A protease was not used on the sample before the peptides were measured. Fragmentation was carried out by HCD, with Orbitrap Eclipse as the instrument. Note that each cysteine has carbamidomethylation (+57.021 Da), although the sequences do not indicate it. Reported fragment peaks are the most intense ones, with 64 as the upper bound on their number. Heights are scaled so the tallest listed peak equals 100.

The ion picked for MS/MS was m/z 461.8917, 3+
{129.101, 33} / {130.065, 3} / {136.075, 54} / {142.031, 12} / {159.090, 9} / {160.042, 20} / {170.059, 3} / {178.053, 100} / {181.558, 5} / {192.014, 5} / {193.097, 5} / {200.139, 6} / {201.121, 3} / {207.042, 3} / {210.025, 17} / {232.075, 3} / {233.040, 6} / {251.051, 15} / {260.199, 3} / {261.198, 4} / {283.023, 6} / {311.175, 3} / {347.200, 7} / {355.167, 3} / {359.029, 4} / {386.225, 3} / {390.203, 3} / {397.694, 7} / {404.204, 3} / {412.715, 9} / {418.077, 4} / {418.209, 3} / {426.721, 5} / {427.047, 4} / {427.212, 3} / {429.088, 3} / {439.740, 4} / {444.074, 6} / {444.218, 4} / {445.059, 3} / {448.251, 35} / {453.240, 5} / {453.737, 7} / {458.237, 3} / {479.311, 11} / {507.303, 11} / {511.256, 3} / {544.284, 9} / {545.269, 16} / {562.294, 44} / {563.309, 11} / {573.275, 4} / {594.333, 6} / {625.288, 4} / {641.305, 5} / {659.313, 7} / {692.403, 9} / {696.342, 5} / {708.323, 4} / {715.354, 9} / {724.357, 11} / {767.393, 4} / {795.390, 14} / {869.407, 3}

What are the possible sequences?
AKWESGYNTRAT
Conf.: 99%

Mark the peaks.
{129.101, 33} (?) / {130.065, 3} (?) / {136.075, 54} (imm(Y)) / {142.031, 12} (?) / {159.090, 9} (imm(W)) / {160.042, 20} (?) / {170.059, 3} (?) / {178.053, 100} (?) / {181.558, 5} (?) / {192.014, 5} (?) / {193.097, 5} (?) / {200.139, 6} (b2) / {201.121, 3} (?) / {207.042, 3} (?) / {210.025, 17} (?) / {232.075, 3} (?) / {233.040, 6} (?) / {251.051, 15} (?) / {260.199, 3} (?) / {261.198, 4} (?) / {283.023, 6} (?) / {311.175, 3} (?) / {347.200, 7} (y3) / {355.167, 3} (?) / {359.029, 4} (?) / {386.225, 3} (b3) / {390.203, 3} (?) / {397.694, 7} (?) / {404.204, 3} (?) / {412.715, 9} (?) / {418.077, 4} (?) / {418.209, 3} (?) / {426.721, 5} (?) / {427.047, 4} (?) / {427.212, 3} (?) / {429.088, 3} (?) / {439.740, 4} (?) / {444.074, 6} (?) / {444.218, 4} (?) / {445.059, 3} (?) / {448.251, 35} (y4) / {453.240, 5} (?) / {453.737, 7} (?) / {458.237, 3} (?) / {479.311, 11} (?) / {507.303, 11} (?) / {511.256, 3} (?) / {544.284, 9} (y5-H2O) / {545.269, 16} (y5-NH3) / {562.294, 44} (y5) / {563.309, 11} (?) / {573.275, 4} (?) / {594.333, 6} (?) / {625.288, 4} (?) / {641.305, 5} (b6-H2O) / {659.313, 7} (b6) / {692.403, 9} (?) / {696.342, 5} (?) / {708.323, 4} (y6-NH3) / {715.354, 9} (?) / {724.357, 11} (?) / {767.393, 4} (?) / {795.390, 14} (?) / {869.407, 3} (y8)

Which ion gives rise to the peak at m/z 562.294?
mz=562.294; ion=y5; description=the last 5 residues (NTRAT), charge 1+

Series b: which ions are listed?
b2, b3 and b6.

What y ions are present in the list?
y3, y4, y5 and y8.